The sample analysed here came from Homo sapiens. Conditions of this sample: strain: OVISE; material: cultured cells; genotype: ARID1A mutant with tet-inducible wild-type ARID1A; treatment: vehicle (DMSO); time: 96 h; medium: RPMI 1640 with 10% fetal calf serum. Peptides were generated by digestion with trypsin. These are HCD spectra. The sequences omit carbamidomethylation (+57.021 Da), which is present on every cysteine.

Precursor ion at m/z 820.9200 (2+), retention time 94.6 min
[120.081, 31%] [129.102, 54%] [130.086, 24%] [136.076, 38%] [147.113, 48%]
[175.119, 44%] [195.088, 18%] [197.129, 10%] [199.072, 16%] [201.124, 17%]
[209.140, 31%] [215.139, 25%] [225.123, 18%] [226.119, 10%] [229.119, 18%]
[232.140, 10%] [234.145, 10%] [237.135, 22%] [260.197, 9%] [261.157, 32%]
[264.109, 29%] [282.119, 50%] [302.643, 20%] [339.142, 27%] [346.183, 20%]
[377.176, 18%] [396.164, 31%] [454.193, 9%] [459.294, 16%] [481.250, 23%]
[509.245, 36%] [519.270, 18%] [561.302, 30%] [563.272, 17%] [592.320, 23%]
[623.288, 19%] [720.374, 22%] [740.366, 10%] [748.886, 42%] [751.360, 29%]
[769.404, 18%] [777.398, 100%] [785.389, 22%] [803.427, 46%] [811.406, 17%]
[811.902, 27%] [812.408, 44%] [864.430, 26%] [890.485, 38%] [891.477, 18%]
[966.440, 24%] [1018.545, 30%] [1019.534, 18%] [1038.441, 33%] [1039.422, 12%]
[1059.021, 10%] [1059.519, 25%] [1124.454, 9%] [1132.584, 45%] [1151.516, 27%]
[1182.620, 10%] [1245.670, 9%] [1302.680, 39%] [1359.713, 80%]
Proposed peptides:
  SGHGGLNQLGGAFVNGR, 99%
Mods: none | Theoretical neutral mass: 1639.8179 Da | Bonds covered: 13 of 16 | Observed mass: 1639.825 Da
Peaks accounted for: 120.081: imm(F), 175.119: y1, 195.088: internal GH, 232.140: y2, 264.109: b3-H2O, 282.119: b3, 339.142: b4, 346.183: y3, 396.164: b5, 481.250: a6, 509.245: b6, 592.320: y5, 623.288: b7, 720.374: y7, 740.366: y15-NH3^2, 748.886: y15^2, 777.398: y8, 811.902: precursor-H2O^2, 812.408: precursor-NH3^2, 864.430: b9, 890.485: y9, 1018.545: y10, 1132.584: y11, 1245.670: y12, 1302.680: y13, 1359.713: y14